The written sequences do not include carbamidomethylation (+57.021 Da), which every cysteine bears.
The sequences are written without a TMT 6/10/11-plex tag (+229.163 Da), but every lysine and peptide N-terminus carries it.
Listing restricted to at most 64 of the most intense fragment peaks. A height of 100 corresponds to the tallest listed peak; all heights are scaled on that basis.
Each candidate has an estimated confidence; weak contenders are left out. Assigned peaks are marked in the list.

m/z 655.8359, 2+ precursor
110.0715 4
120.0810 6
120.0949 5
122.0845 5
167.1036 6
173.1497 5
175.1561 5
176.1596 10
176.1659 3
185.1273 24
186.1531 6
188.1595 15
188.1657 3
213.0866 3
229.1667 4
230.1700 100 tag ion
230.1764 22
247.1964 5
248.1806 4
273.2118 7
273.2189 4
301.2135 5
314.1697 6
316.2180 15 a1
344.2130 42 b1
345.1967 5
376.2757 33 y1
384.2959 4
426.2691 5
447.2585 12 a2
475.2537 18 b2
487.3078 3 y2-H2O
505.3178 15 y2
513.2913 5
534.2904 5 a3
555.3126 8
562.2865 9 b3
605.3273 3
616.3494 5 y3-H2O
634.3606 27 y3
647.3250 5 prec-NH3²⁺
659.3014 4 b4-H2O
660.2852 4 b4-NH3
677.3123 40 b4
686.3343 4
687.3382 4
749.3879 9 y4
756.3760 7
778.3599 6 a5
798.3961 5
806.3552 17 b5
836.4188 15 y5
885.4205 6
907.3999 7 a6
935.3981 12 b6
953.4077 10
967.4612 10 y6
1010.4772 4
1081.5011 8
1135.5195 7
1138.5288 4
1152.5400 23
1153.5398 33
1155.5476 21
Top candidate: NMSDEEK, probability 99%
Modifications: only the fixed ones; Molecular formula: C48[13C]8H93N11[15N]2O20S; Mass error: -1.3 ppm; Cleavages seen: 6 of 6; Precursor neutral mass: 1309.657 Da; Order taken from the database: none

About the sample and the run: The sample material stems from Homo sapiens. Sample conditions: run type: fraction series; material: cells; fraction: 1. Cleaved with trypsin. Mass spectrometer Q Exactive HF, fragmentation HCD.